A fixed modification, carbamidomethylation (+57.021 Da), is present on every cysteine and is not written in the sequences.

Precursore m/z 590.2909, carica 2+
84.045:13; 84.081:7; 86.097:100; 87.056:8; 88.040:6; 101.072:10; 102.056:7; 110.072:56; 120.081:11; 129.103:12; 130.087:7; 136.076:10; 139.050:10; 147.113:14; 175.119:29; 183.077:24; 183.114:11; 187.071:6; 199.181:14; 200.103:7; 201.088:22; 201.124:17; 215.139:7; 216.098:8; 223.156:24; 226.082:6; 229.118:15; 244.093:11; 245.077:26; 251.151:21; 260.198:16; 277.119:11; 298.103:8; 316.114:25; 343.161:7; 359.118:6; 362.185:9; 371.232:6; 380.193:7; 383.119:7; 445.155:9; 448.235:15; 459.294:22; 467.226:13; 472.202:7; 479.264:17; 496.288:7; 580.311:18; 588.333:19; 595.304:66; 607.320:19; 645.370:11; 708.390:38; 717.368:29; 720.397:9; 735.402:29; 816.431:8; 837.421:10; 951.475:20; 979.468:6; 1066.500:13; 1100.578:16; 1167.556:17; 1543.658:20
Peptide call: LDNEIFCIR
Confidence: 0.99
Elemental formula: C51H82N14O16S; Explained intensity: 37%; Bond coverage: 7 of 8; From protein: Gamma interferon inducible lysosomal thiol reductase (SMACR_07058, A0A8S8ZDU8); Species: Sordaria macrospora; Order taken from the database: C7-I8
Assigned peaks: 175.12 -> y1; 448.24 -> y3; 595.30 -> y4; 708.39 -> y5; 837.42 -> y6; 951.48 -> y7; 1066.50 -> y8; 229.12 -> b2; 343.16 -> b3; 472.20 -> b4; 201.12 -> a2; 359.12 -> int DNE; 84.05 -> E-H2O immonium; 86.10 -> L/I immonium; 87.06 -> N immonium; 88.04 -> D immonium; 102.06 -> E immonium; 120.08 -> F immonium

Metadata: Source organism: Sordaria macrospora. Sample conditions: material: mycelium; medium: Sordaria Westergaard's medium with 50 nM biotin and 40 mg/L arginine; time: 4 days growth; treatment: biotin boost 10 µM, 30 min; extract: biotin affinity purification (Strep-Tactin). Protein cleavage by trypsin. Tandem mass spectra were obtained on Q Exactive HF. The peak lists were processed by MaxQuant, which moves fragments of known charge to their 1+ m/z.